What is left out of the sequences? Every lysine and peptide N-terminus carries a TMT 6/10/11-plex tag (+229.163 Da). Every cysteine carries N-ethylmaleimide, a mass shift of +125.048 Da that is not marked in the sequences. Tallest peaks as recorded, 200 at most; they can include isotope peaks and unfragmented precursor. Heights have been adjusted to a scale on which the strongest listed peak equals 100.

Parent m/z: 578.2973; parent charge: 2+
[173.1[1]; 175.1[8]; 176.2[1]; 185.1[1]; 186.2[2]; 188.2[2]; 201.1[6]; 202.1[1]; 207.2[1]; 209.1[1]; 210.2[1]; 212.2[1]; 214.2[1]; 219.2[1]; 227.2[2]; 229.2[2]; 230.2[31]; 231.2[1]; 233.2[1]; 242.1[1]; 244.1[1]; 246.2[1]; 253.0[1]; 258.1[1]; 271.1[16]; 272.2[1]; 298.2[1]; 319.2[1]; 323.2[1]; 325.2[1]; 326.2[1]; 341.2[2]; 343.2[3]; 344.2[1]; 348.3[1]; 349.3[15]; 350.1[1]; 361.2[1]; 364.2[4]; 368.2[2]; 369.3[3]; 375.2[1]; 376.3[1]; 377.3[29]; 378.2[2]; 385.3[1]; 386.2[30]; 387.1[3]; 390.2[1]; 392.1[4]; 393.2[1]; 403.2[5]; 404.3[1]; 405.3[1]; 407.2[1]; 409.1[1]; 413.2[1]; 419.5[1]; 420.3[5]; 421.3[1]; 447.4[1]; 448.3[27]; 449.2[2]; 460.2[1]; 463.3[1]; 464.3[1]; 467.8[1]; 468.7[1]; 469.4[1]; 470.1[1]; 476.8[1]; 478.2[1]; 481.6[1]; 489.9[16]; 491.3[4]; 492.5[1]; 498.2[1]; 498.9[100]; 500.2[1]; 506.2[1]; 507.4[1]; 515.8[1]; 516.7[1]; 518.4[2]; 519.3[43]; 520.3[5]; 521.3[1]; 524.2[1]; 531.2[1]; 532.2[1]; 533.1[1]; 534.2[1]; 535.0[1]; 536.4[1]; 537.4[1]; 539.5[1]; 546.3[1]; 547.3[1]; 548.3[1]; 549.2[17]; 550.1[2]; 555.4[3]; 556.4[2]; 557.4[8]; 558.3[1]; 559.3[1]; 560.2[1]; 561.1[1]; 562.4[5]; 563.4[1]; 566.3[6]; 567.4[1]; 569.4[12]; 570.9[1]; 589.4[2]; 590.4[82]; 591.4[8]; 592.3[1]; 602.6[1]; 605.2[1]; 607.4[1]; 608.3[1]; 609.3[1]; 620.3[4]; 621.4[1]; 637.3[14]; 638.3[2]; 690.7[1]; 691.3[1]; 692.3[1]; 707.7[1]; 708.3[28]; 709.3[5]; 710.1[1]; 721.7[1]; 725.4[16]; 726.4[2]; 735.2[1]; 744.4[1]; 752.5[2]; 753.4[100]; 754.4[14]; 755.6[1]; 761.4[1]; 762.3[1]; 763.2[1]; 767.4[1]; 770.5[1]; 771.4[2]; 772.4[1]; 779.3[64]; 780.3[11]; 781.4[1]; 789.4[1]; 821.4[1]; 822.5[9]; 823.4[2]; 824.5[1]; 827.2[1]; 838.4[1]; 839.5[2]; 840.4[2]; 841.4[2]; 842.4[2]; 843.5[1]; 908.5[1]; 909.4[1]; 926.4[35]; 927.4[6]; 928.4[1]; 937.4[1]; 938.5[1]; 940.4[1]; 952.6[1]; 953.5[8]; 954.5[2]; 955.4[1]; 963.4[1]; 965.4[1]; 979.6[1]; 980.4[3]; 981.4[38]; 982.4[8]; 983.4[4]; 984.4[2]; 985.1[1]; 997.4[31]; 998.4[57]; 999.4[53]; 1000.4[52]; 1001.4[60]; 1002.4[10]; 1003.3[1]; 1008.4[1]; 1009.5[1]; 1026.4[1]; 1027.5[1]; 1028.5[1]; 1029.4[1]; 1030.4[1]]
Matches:
  FAAAYCR | confident, 99%
Elemental formula: C50[13C]4H79N12[15N]O13S
Theoretical neutral mass: 1154.5746 Da
Protein: Pyruvate dehydrogenase E1 component subunit alpha, somatic form, mitochondrial (Pdha1, P35486)
Labelled peaks:
175.1 y1
349.3 a1
377.3 b1
378.2 b1+i
386.2 y2-NH3
387.1 y2-NH3+i
403.2 y2
404.3 y2+i
420.3 a2
448.3 b2
449.2 b2+i
491.3 a3
519.3 b3
520.3 b3+i
549.2 y3-NH3
550.1 y3-NH3+i
562.4 a4
566.3 y3
567.4 y3+i
569.4 p-H2O(2+)
590.4 b4
591.4 b4+i
620.3 y4-NH3
621.4 y4-NH3+i
637.3 y4
638.3 y4+i
708.3 y5
709.3 y5+i
725.4 a5
753.4 b5
754.4 b5+i
779.3 y6
780.3 y6+i
953.5 a6
981.4 b6
982.4 b6+i

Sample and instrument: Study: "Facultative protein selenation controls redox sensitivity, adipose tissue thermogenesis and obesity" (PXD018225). The biological material was derived from Mus musculus. The study developed a mass spectrometric method to detect selenium incorporated into proteins in place of sulfur, focusing on thermogenic adipose tissue in mice. It examined facultative selenocysteine incorporation at cysteine sites such as UCP1 C253 and the effect of dietary selenium supplementation. The protease used was trypsin. Measured on LTQ Orbitrap Velos (CID). Fragment m/z values are accurate only to about 0.5.